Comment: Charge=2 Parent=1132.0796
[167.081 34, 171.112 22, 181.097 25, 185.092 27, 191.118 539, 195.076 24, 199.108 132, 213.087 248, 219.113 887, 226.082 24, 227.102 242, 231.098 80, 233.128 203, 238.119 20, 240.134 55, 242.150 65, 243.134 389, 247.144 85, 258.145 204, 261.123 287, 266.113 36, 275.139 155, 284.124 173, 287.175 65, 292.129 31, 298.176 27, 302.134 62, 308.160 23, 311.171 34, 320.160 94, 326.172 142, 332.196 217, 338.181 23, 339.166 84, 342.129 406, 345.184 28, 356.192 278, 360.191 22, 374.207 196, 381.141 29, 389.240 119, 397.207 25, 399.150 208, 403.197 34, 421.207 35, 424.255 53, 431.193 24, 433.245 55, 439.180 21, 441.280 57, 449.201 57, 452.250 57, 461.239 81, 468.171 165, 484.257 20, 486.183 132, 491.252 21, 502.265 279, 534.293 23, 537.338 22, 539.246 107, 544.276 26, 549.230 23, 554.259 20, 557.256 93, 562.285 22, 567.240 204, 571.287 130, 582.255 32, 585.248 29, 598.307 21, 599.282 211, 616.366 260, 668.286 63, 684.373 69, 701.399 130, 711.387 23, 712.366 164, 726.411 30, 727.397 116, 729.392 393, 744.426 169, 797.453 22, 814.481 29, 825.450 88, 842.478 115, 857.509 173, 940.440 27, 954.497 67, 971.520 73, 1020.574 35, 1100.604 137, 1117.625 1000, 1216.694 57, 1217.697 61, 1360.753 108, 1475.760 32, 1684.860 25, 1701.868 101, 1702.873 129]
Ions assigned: 1117.625 = y9+, 219.113 = b2+, 191.118 = a2+, 342.129 = internal-PED, 729.392 = internal-PYLQNL, 243.134 = internal-IE, 261.123 = internal-PY, 502.265 = internal-PYLQ, 356.192 = internal-LQN, 616.366 = y5+, 213.087 = internal-ET-H2O, 227.102 = internal-PE, 332.196 = b3+, 399.150 = internal-PEDG, 258.145 = y2-H2O+, 233.128 = internal-PY-CO, 374.207 = internal-PYL, 857.509 = y7+, 744.426 = y6+, 1100.604 = y9-NH3+, 199.108 = internal-TP, 486.183 = internal-PEDGS, 1702.873 = y15+ 13C, 389.240 = y3+, 727.397 = y6-NH3+, 1360.753 = y12+, 1701.868 = y15+, 461.239 = b4+, 231.098 = internal-ET, 242.150 = internal-LQ, 1217.697 = y10+ 13C, 1216.694 = y10+, 433.245 = a4+, 1020.574 = y8+, 1475.760 = y13+, 726.411 = y6-H2O+, 585.248 = internal-PEDGSV, 544.276 = b5-H2O+, 181.097 = internal-TP-H2O, 534.293 = a5+, 171.112 = internal-TP-CO, 360.191 = internal-VPY, 562.285 = b5+, 491.252 = internal-FIET
Possible identities:
1. AFIETPEDGSVPYLQNLIEK: very strong, 99%
Modified residues: none
Chemical formula: C103H159N23O34
Explained intensity: 70%
Bonds covered: 13 of 19
Source protein: Heat shock protein 104 (HSP104, P31539)
Precursor neutral mass: 2262.145 Da
Specificity: one end was not made by the enzyme

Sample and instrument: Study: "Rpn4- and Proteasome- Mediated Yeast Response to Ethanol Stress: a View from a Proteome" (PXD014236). The analysed material came from Saccharomyces cerevisiae. Proteolysis: trypsin. Instrument = Q Exactive HF.